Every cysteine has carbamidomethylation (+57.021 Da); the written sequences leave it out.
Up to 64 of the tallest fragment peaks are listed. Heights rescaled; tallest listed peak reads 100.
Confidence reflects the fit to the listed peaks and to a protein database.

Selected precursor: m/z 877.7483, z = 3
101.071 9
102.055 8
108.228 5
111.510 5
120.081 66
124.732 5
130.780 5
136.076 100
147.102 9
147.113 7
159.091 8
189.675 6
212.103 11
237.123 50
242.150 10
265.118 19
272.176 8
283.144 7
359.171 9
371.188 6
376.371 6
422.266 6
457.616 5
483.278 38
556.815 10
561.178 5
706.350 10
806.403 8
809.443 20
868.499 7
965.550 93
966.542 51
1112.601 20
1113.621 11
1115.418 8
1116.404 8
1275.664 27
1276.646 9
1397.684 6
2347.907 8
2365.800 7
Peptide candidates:
  TYSEDNFEELQYFPNFYALLK, good
Modifications: none; Chemical formula: C125H171N25O38; Mass error: +0.5 ppm; Explained intensity: 69%; Bonds covered: 7 of 20; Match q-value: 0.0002; Order not shown by the fragments: T1-Y2, S3-E9, L10-Q11, N15-L20
Peak annotations: 101.071: imm(Q); 102.055: imm(E); 120.081: imm(F); 136.076: imm(Y); 147.113: y1; 212.103: PN internal; 237.123: a2; 242.150: LQ internal; 265.118: b2; 359.171: FPN internal; 483.278: y8^2; 556.815: y9^2; 868.499: y7; 965.550: y8; 1112.601: y9; 1115.418: b9; 1275.664: y10

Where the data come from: The material is from Macaca mulatta. The sample: material: cerebrospinal fluid. The peptides come from proteins digested with trypsin. For these measurements the instrument was Q Exactive and fragmentation was done by HCD.